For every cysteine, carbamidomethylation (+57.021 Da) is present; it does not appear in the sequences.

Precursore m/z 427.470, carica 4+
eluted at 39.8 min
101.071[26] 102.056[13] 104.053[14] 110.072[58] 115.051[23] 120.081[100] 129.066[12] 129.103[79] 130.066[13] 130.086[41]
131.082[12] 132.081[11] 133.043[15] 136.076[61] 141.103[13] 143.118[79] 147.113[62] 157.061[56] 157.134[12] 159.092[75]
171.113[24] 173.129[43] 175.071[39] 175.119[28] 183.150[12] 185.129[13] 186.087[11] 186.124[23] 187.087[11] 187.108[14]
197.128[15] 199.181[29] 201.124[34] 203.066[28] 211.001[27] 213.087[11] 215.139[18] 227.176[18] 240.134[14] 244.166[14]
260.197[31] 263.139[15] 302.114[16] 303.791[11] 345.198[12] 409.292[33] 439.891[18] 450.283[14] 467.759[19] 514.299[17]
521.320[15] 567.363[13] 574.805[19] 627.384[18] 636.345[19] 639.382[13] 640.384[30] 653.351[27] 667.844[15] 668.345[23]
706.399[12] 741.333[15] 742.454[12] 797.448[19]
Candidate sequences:
* SDGLWDVHTE[+14.0157]HGVIK: speculative
Fragment ions:
101.071[26] [none] 102.056[13] [none] 104.053[14] [none] 110.072[58] [imm. H] 115.051[23] [none] 120.081[100] [none] 129.066[12] [none] 129.103[79] [y1-H2O] 130.066[13] [none] 130.086[41] [y1-NH3]
131.082[12] [none] 132.081[11] [none] 133.043[15] [none] 136.076[61] [none] 141.103[13] [none] 143.118[79] [none] 147.113[62] [y1] 157.061[56] [none] 157.134[12] [none] 159.092[75] [imm. W]
171.113[24] [none] 173.129[43] [none] 175.071[39] [a2] 175.119[28] [none] 183.150[12] [none] 185.129[13] [none] 186.087[11] [none] 186.124[23] [none] 187.087[11] [none] 187.108[14] [none]
197.128[15] [none] 199.181[29] [none] 201.124[34] [none] 203.066[28] [b2] 211.001[27] [none] 213.087[11] [none] 215.139[18] [none] 227.176[18] [none] 240.134[14] [none] 244.166[14] [none]
260.197[31] [y2] 263.139[15] [none] 302.114[16] [none] 303.791[11] [none] 345.198[12] [y9+++] 409.292[33] [none] 439.891[18] [none] 450.283[14] [none] 467.759[19] [y8++] 514.299[17] [none]
521.320[15] [none] 567.363[13] [none] 574.805[19] [y10++] 627.384[18] [none] 636.345[19] [none] 639.382[13] [none] 640.384[30] [none] 653.351[27] [none] 667.844[15] [y11++] 668.345[23] [y11++ 13C]
706.399[12] [none] 741.333[15] [none] 742.454[12] [none] 797.448[19] [y7]

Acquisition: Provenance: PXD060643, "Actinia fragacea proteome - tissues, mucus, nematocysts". The origin of the sample is Actinia fragacea. Recorded for this sample: extract: SDT buffer protein extract, trypsin digest. For digestion, trypsin was used. Spectra from Q Exactive HF, fragmentation method HCD.